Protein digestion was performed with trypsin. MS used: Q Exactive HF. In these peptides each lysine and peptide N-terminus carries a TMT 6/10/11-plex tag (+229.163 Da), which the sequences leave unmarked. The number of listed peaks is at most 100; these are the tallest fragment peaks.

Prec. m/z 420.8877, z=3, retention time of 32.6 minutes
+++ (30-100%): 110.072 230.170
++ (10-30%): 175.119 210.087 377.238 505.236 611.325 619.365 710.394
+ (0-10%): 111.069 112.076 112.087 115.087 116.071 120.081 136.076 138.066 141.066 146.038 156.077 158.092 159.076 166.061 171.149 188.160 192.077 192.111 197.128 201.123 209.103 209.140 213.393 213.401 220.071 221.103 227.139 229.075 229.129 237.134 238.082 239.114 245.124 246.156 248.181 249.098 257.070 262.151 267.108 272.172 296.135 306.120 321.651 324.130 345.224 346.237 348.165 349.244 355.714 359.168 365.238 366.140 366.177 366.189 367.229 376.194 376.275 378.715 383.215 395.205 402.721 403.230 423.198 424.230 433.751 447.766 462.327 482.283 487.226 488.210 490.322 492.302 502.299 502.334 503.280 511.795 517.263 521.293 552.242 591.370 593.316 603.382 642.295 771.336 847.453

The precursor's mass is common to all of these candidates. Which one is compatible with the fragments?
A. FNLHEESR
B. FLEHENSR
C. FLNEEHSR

Option B: FLEHENSR. Tally of matched b and y ions: 3 for A, 11 for B and 5 for C.

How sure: 99%
Peak labels: 110.072: imm(H); 230.170: whole tag; 175.119: y1; 377.238: b1; 619.365: b3; 505.236: y4; 490.322: b2; 376.194: y3; 120.081: imm(F); 158.092: y1-NH3; 591.370: a3; 321.651: y5++; 249.098: int(EH-H2O); 267.108: int(EH); 349.244: a1; 642.295: y5; 112.087: imm(R-NH3); 487.226: y4-H2O; 378.715: b4++; 262.151: y2; 462.327: a2; 245.124: y2-NH3; 359.168: y3-NH3; 771.336: y6; 239.114: int(EH-CO); 488.210: y4-NH3